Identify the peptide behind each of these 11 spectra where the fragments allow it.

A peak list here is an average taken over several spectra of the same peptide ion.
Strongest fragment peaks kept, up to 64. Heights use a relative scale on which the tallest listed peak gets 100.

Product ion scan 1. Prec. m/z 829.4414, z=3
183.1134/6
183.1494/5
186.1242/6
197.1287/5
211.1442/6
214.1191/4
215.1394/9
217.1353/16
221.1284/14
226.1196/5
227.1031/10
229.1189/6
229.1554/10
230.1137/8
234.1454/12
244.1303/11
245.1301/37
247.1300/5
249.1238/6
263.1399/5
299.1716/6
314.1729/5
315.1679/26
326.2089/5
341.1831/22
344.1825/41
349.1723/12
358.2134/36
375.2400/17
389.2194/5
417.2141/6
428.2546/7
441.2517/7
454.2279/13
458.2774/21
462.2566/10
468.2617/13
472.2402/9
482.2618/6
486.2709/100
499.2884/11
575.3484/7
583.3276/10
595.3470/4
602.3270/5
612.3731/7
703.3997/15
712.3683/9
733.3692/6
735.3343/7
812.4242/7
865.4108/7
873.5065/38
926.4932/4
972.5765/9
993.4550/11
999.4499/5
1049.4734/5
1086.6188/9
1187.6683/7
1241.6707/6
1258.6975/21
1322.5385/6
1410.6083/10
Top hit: TNVLALQN(deam)SASGAATNVGIQILDSK (prob. 0.98)
Peak annotations:
226.1196 → internal AAT-H2O
234.1454 → y2
244.1303 → internal AAT
299.1716 → internal GIQ
315.1679 → b3
349.1723 → y3
428.2546 → b4
462.2566 → y4
482.2618 → b5-NH3
499.2884 → b5
595.3470 → b6-NH3
612.3731 → b6
703.3997 → y6
873.5065 → y8
972.5765 → y9
1086.6188 → y10
1187.6683 → y11
1241.6707 → y12-NH3
1258.6975 → y12

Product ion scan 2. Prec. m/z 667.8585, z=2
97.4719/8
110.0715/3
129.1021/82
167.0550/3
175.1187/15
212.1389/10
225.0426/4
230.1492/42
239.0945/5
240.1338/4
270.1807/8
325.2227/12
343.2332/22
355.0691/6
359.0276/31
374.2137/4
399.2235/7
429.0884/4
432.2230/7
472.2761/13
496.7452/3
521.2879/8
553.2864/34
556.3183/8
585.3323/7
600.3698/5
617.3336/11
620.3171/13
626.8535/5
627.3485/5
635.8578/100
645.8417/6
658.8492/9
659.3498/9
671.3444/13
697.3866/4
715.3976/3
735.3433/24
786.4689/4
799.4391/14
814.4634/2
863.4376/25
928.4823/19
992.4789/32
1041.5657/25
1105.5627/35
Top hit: TKLEKDVM(ox)AQR (prob. 0.99)
Peak annotations:
175.1187 → y1
212.1389 → b2-H2O
230.1492 → b2
325.2227 → b3-H2O
343.2332 → b3
374.2137 → y3
399.2235 → b7-NH3^2
432.2230 → y7^2
472.2761 → b4
496.7452 → y8^2
521.2879 → y9-CH4SO^2
553.2864 → y9^2
556.3183 → y5-CH4SO
585.3323 → y10-CH4SO^2
600.3698 → b5
617.3336 → y10^2
620.3171 → y5
635.8578 → parent-CH4SO^2
658.8492 → parent-H2O^2
659.3498 → parent-NH3^2
671.3444 → y6-CH4SO
697.3866 → b6-H2O
715.3976 → b6
735.3433 → y6
786.4689 → a7
799.4391 → y7-CH4SO
814.4634 → b7
863.4376 → y7
928.4823 → y8-CH4SO
992.4789 → y8
1041.5657 → y9-CH4SO
1105.5627 → y9

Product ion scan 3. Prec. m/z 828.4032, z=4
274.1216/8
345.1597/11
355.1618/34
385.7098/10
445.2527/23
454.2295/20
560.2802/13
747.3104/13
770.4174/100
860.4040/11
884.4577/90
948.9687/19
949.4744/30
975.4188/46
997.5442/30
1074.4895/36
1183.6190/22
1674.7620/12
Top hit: THSSYGNIDVLQQAC(cam)PQEVWINPIDAQAR (prob. 0.90)
Peak annotations:
355.1618 → internal PQE
385.7098 → y7^2
445.2527 → y4
454.2295 → internal PQEV
560.2802 → y5
747.3104 → b7
770.4174 → y7
860.4040 → b8
884.4577 → y8
975.4188 → b9
997.5442 → y9
1074.4895 → b10
1183.6190 → y10
1674.7620 → b15

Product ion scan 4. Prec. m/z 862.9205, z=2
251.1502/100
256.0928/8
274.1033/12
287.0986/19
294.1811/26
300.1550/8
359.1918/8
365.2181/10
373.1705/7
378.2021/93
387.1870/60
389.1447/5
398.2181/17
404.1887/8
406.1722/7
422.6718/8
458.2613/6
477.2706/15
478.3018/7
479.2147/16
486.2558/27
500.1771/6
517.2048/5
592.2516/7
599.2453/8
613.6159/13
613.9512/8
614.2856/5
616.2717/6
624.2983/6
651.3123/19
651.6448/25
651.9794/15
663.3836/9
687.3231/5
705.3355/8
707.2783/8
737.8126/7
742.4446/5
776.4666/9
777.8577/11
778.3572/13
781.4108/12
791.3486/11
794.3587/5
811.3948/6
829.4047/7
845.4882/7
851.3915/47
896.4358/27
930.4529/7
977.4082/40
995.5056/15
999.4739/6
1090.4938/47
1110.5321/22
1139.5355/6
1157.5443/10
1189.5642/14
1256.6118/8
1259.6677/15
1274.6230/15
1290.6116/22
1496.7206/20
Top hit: TASLAQEGATSSAVGFN(deam)I (prob. 0.60) or something unlisted (prob. 0.40)
Peak annotations:
778.3572 → y8-NH3
811.3948 → b9-H2O
829.4047 → b9
896.4358 → y9
930.4529 → b10
999.4739 → b11-H2O
1157.5443 → b13-H2O
1256.6118 → b14-H2O
1274.6230 → b14

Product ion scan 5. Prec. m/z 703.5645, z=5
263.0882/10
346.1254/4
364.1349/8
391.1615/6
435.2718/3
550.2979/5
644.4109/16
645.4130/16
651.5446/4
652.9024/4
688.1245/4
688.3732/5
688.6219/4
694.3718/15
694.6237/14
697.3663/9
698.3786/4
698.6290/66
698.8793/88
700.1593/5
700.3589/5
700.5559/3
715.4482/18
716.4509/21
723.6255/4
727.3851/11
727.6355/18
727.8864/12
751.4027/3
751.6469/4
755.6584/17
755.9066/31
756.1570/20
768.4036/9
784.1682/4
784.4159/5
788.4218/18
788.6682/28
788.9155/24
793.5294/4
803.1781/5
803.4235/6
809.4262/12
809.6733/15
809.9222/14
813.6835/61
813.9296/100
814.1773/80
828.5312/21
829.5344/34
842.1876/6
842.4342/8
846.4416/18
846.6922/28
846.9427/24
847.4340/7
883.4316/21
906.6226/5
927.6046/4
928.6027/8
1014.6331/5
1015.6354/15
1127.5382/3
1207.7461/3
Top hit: TPPESVPINMLVKVKGTPLADNDDVDAFDFIR (prob. 0.60) or something unlisted (prob. 0.40)
Peak annotations:
435.2718 → y3
550.2979 → y4
697.3663 → y5
698.3786 → y5 13C
700.1593 → parent-NH3^5
700.3589 → parent-NH3^5 13C
700.5559 → parent-NH3^5 13C2
768.4036 → y6
803.4235 → b8-H2O
883.4316 → y7

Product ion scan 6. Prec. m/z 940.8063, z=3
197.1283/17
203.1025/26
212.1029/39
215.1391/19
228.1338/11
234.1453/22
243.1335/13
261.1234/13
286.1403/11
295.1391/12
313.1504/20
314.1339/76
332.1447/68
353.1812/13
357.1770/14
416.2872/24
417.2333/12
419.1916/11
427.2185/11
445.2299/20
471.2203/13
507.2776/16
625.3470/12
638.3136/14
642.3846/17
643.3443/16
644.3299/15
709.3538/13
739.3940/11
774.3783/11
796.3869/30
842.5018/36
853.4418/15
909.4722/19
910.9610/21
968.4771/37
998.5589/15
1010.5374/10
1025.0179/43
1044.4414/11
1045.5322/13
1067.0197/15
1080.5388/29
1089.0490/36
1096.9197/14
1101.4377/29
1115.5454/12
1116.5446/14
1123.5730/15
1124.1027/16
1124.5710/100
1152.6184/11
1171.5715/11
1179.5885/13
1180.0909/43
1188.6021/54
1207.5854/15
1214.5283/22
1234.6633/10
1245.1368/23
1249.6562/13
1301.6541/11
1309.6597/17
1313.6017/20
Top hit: TTEIQAQLDDLDRLNNALSAMSSVSK (prob. 0.99)
Peak annotations:
203.1025 → b2
215.1391 → internal EI-CO
228.1338 → internal LN
234.1453 → y2
243.1335 → internal EI
314.1339 → b3-H2O
332.1447 → b3
357.1770 → internal QLD
417.2333 → a4
427.2185 → b4-H2O
445.2299 → b4
507.2776 → y5
638.3136 → y6
644.3299 → b6
709.3538 → y7
739.3940 → y14^2
796.3869 → y8
853.4418 → y16^2
909.4722 → y9
910.9610 → y17^2
968.4771 → y18^2
1025.0179 → y19^2
1080.5388 → y20-NH3^2
1089.0490 → y20^2
1124.5710 → y21^2
1179.5885 → y22-H2O^2
1180.0909 → y22-NH3^2
1188.6021 → y22^2
1245.1368 → y23^2
1309.6597 → y24^2

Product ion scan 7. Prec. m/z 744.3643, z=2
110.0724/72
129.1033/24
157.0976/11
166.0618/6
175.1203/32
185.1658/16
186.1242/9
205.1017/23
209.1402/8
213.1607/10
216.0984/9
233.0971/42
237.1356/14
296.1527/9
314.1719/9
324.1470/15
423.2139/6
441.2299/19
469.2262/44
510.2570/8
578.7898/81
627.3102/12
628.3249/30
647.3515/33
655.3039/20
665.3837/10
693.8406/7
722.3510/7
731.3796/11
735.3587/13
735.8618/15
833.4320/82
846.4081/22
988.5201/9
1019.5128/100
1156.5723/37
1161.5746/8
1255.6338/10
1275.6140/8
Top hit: TMVHWWSQKER (prob. 0.99)
Peak annotations:
110.0724 → H immonium
175.1203 → y1
205.1017 → a2
209.1402 → internal VH-CO
216.0984 → internal SQ
233.0971 → b2
237.1356 → internal VH
296.1527 → internal HW-CO
324.1470 → internal HW
423.2139 → internal VHW
441.2299 → a4
469.2262 → b4
510.2570 → y7^2
578.7898 → y8^2
627.3102 → a5
628.3249 → y9^2
647.3515 → y5
655.3039 → b5
693.8406 → y10^2
735.3587 → parent-H2O^2
735.8618 → parent-NH3^2
833.4320 → y6
1019.5128 → y7
1156.5723 → y8
1255.6338 → y9

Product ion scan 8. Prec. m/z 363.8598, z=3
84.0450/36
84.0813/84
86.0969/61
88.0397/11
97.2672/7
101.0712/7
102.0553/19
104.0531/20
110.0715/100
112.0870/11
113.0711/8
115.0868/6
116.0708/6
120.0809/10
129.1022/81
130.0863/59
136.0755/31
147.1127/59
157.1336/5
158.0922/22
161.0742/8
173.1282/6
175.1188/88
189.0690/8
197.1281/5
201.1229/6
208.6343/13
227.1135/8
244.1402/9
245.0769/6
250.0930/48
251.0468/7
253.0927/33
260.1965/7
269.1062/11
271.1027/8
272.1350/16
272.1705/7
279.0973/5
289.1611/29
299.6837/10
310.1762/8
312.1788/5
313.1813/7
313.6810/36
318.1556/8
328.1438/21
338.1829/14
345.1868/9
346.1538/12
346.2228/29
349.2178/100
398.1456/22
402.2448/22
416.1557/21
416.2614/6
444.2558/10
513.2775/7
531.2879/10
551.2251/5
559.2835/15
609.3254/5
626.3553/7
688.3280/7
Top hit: SRTVDELNR (prob. 0.99)
Peak annotations:
84.0450 → E-H2O immonium
86.0969 → L/I immonium
88.0397 → D immonium
102.0553 → E immonium
112.0870 → R-NH3 immonium
158.0922 → y1-NH3
175.1188 → y1
227.1135 → b2-NH3
244.1402 → b2
272.1350 → y2-NH3
289.1611 → y2
345.1868 → b3
402.2448 → y3
416.2614 → a4
444.2558 → b4
513.2775 → y4-H2O
531.2879 → y4
559.2835 → b5
688.3280 → b6

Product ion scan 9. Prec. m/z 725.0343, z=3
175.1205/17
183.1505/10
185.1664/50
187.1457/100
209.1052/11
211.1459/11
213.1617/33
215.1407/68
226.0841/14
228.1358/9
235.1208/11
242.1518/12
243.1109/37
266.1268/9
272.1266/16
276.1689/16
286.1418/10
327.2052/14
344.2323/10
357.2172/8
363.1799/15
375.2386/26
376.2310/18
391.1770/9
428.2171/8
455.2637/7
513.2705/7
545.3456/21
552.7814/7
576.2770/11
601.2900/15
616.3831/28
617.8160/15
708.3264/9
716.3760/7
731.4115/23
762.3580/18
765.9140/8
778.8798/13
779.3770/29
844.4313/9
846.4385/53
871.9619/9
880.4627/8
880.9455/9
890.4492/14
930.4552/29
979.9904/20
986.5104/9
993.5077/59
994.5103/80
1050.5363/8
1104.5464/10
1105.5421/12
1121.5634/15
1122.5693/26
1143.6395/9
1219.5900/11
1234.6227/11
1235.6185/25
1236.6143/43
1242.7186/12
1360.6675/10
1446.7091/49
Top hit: TLVGDLQPDSGTVKWSENAR (prob. 0.90)
Peak annotations:
175.1205 → y1
187.1457 → a2
215.1407 → b2
272.1266 → internal VGD
286.1418 → internal GDL
576.2770 → y5
617.8160 → y11^2
762.3580 → y6
778.8798 → y14-H2O^2
779.3770 → y14-NH3^2
844.4313 → y15^2
890.4492 → y7
930.4552 → y17^2
979.9904 → y18^2
1234.6227 → y11
1446.7091 → y13

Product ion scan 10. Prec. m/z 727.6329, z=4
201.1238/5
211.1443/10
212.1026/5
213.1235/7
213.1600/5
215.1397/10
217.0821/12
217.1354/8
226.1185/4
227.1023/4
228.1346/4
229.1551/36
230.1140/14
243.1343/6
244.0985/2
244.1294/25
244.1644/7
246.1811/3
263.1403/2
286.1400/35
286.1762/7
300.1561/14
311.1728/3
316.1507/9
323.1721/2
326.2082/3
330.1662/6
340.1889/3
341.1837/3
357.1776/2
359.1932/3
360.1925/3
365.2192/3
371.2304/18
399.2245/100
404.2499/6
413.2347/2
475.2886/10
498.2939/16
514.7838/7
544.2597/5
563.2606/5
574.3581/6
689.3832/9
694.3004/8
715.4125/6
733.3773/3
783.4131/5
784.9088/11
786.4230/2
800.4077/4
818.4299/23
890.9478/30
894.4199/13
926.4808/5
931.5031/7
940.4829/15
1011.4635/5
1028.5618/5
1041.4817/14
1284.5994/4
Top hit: TDVIDLLYQHRVDPDVPIEDVAGTVK (prob. 0.99)
Peak annotations:
212.1026 → internal AGT-H2O
217.0821 → b2
228.1346 → internal VAG
229.1551 → y2-NH3
230.1140 → internal AGT
246.1811 → y2
286.1400 → internal DVA
316.1507 → b3
340.1889 → internal PIE
404.2499 → y4
475.2886 → y5
514.7838 → y10^2
544.2597 → b5
574.3581 → y6
689.3832 → y7
784.9088 → b13^2
800.4077 → y8-H2O
818.4299 → y8
890.9478 → b15^2
931.5031 → y9
940.4829 → b16^2
1028.5618 → y10

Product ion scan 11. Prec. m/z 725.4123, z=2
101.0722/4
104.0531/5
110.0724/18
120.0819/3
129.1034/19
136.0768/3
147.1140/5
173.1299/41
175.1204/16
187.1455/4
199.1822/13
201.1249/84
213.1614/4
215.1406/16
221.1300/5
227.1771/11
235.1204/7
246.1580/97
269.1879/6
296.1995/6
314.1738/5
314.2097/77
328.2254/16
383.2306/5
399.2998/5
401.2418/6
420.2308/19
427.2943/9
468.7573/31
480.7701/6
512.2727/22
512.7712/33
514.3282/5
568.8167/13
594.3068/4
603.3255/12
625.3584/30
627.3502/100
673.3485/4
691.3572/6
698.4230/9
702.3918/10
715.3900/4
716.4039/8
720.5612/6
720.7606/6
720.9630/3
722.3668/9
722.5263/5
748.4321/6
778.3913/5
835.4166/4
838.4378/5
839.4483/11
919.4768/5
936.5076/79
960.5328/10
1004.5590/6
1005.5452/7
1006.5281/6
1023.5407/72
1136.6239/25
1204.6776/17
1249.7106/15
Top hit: TVLISPHVNKDAR (prob. 0.99)
Peak annotations:
110.0724 → H immonium
173.1299 → a2
175.1204 → y1
199.1822 → internal LI-CO
201.1249 → b2
213.1614 → internal VL
227.1771 → internal LI
235.1204 → internal PH
246.1580 → y2
296.1995 → b3-H2O
314.2097 → b3
399.2998 → a4
420.2308 → y7^2
427.2943 → b4
468.7573 → y8^2
512.2727 → y9^2
514.3282 → b5
568.8167 → y10^2
603.3255 → y5
625.3584 → y11^2
691.3572 → internal PHVNKD
702.3918 → y6
839.4483 → y7
919.4768 → y8-NH3
936.5076 → y8
1023.5407 → y9
1136.6239 → y10
1204.6776 → b11
1249.7106 → y11

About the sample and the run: The sample analysed here came from Escherichia coli. The peptide ions were fragmented by HCD.